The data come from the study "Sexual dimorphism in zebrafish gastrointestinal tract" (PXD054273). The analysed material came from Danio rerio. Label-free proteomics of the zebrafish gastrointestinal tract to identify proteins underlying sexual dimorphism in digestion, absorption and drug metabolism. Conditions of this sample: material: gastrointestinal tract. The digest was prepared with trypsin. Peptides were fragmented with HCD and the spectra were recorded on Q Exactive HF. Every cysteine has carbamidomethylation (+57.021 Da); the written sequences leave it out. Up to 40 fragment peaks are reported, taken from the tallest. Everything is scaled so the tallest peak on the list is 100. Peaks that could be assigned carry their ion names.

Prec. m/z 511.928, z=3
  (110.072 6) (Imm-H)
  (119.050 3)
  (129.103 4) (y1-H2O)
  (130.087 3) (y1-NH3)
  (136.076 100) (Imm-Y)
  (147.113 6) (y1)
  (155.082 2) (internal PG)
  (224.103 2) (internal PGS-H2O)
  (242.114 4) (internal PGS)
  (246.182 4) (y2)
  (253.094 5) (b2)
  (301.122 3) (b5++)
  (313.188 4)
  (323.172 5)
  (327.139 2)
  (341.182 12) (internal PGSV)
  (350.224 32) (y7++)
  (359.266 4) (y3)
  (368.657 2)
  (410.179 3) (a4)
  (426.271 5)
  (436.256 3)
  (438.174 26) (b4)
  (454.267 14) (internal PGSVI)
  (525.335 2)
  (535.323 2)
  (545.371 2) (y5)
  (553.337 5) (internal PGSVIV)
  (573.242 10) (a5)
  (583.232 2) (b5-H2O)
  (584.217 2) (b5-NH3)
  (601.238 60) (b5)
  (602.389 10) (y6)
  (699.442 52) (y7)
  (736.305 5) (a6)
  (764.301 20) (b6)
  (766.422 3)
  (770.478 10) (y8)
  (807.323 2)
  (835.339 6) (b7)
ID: HDGQYYAPGSVIVK (99%)
PTMs: none | Elemental formula: C70H104N18O21 | Cleavages seen: 10 of 13 | From protein: Mucin-5B (muc2.1, A0AC58IXE6) | Protein positions: 826-839 | Species: Danio rerio | Measured neutral mass: 1532.762 Da | Residues whose order the peaks leave open: H1-D2, G3-Q4, S10-V11